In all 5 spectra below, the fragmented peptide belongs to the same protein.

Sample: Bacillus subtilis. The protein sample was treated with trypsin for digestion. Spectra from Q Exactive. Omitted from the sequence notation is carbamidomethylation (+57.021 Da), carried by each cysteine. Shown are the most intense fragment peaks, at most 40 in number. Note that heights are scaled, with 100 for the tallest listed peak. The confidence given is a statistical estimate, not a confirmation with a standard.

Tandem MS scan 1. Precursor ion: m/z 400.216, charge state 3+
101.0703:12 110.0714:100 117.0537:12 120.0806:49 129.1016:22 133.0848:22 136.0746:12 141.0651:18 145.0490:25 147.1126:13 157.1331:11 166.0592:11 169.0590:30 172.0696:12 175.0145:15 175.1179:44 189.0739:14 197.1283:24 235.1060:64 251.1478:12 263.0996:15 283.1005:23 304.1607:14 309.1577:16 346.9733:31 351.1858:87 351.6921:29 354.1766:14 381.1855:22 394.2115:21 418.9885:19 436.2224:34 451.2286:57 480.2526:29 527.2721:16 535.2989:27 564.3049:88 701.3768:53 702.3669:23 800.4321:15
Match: QGNVVHLFER, probability 0.99
Assignments: 101.0703 (a(1)+), 110.0714 (immonium H), 120.0806 (immonium F), 169.0590 (b(2)-NH3+), 172.0696 (int. GN), 175.1179 (y(1)+), 251.1478 (int. HL), 283.1005 (b(3)-NH3+), 304.1607 (y(2)+), 309.1577 (b(6)-H2O++), 351.1858 (y(5)++), 381.1855 (b(4)-H2O+), 394.2115 (precursor-H2O+++), 451.2286 (y(3)+), 480.2526 (b(5)-H2O+), 527.2721 (y(9)-NH3++), 564.3049 (y(4)+), 701.3768 (y(5)+), 800.4321 (y(6)+)

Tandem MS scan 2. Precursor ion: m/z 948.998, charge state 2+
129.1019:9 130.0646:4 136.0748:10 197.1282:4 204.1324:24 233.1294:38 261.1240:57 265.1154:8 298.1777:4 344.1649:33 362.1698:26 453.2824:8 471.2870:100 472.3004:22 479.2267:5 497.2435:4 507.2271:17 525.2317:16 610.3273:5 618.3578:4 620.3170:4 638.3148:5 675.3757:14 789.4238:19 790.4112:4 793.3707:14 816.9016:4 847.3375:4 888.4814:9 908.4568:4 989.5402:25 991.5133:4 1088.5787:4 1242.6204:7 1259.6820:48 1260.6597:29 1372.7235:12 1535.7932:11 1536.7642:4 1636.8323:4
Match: M(+15.99)LTYIGNVTVNGFPGIGK, probability 0.99
Assignments: 129.1019 (y(1)-H2O+), 136.0748 (immonium Y), 197.1282 (b(2)-CH4SO+), 204.1324 (y(2)+), 233.1294 (a(2)+), 261.1240 (b(2)+), 265.1154 (int. TY), 344.1649 (b(3)-H2O+), 362.1698 (b(3)+), 471.2870 (y(5)+), 507.2271 (b(4)-H2O+), 525.2317 (b(4)+), 618.3578 (y(6)+), 620.3170 (b(5)-H2O+), 638.3148 (b(5)+), 675.3757 (y(7)+), 789.4238 (y(8)+), 888.4814 (y(9)+), 908.4568 (b(8)+), 989.5402 (y(10)+), 1088.5787 (y(11)+), 1242.6204 (y(13)-NH3+), 1259.6820 (y(13)+), 1372.7235 (y(14)+), 1535.7932 (y(15)+), 1636.8323 (y(16)+)

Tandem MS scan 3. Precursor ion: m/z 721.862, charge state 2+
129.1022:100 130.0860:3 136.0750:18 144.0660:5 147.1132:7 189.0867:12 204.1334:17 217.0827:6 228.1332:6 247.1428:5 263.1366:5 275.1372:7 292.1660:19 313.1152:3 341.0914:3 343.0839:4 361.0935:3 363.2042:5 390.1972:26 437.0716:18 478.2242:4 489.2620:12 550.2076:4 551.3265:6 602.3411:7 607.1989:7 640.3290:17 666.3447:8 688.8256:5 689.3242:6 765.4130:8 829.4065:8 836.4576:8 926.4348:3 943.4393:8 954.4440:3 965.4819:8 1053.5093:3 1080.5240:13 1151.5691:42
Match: YKADEAYLVGEGK, probability 0.99
Assignments: 129.1022 (y(1)-H2O+), 130.0860 (y(1)-NH3+), 136.0750 (immonium Y), 147.1132 (y(1)+), 204.1334 (y(2)+), 275.1372 (b(2)-NH3+), 292.1660 (b(2)+), 363.2042 (b(3)+), 390.1972 (y(4)+), 478.2242 (b(4)+), 489.2620 (y(5)+), 602.3411 (y(6)+), 640.3290 (y(12)++), 765.4130 (y(7)+), 836.4576 (y(8)+), 954.4440 (b(8)+), 965.4819 (y(9)+), 1053.5093 (b(9)+), 1080.5240 (y(10)+), 1151.5691 (y(11)+)

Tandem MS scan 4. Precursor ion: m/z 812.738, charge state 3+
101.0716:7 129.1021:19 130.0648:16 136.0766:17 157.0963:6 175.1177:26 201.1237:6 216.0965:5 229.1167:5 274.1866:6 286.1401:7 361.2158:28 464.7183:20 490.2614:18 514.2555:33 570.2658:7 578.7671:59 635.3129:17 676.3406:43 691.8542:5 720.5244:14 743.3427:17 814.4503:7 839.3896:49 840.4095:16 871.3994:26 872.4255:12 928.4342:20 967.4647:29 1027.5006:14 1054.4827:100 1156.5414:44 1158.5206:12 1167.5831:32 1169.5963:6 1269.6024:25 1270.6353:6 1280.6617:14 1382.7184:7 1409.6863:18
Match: RPEM(+15.99)NVQGVELLSQYWESVR, probability 0.99
Assignments: 101.0716 (immonium Q), 129.1021 (int. GV-CO), 136.0766 (immonium Y), 157.0963 (int. GV), 175.1177 (y(1)+), 201.1237 (int. LS), 216.0965 (int. SQ), 229.1167 (int. VE), 274.1866 (y(2)+), 286.1401 (int. GVE), 361.2158 (y(3)+), 464.7183 (b(8)++), 490.2614 (y(4)+), 514.2555 (b(9)++), 570.2658 (b(10)-NH3++), 578.7671 (b(10)++), 635.3129 (b(11)++), 676.3406 (y(5)+), 691.8542 (b(12)++), 743.3427 (b(6)+), 839.3896 (y(6)+), 871.3994 (b(7)+), 872.4255 (b(15)-NH3++), 928.4342 (b(8)+), 967.4647 (y(7)+), 1027.5006 (b(9)+), 1054.4827 (y(8)+), 1156.5414 (b(10)+), 1167.5831 (y(9)+), 1269.6024 (b(11)+), 1280.6617 (y(10)+), 1382.7184 (b(12)+), 1409.6863 (y(11)+)

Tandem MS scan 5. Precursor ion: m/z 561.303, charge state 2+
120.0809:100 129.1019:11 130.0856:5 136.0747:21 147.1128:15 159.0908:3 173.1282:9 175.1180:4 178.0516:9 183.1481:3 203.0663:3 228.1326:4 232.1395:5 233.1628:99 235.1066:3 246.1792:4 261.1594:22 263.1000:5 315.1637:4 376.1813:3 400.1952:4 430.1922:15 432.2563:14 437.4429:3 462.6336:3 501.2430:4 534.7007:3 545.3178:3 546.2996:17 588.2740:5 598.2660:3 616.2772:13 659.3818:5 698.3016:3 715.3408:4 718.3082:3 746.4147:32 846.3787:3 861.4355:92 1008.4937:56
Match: IFDSLNWVK, probability 0.99
Assignments: 120.0809 (immonium F), 129.1019 (y(1)-H2O+), 130.0856 (y(1)-NH3+), 147.1128 (y(1)+), 159.0908 (immonium W), 203.0663 (int. DS), 228.1326 (int. LN), 233.1628 (a(2)+), 235.1066 (int. FD-CO), 246.1792 (y(2)+), 261.1594 (b(2)+), 263.1000 (int. FD), 315.1637 (int. SLN), 376.1813 (b(3)+), 400.1952 (int. NWV), 430.1922 (int. DSLN), 432.2563 (y(3)+), 501.2430 (int. SLNW), 546.2996 (y(4)+), 659.3818 (y(5)+), 746.4147 (y(6)+), 861.4355 (y(7)+)

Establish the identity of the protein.
Pyruvate carboxylase (pyc, Q9KWU4).

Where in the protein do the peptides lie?
YKADEAYLVGEGK (47-59), QGNVVHLFER (223-232), MLTYIGNVTVNGFPGIGK (471-488), IFDSLNWVK (647-655), RPEMNVQGVELLSQYWESVR (793-812).

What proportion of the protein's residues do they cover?
In residues: 70 of 1148, or 6%.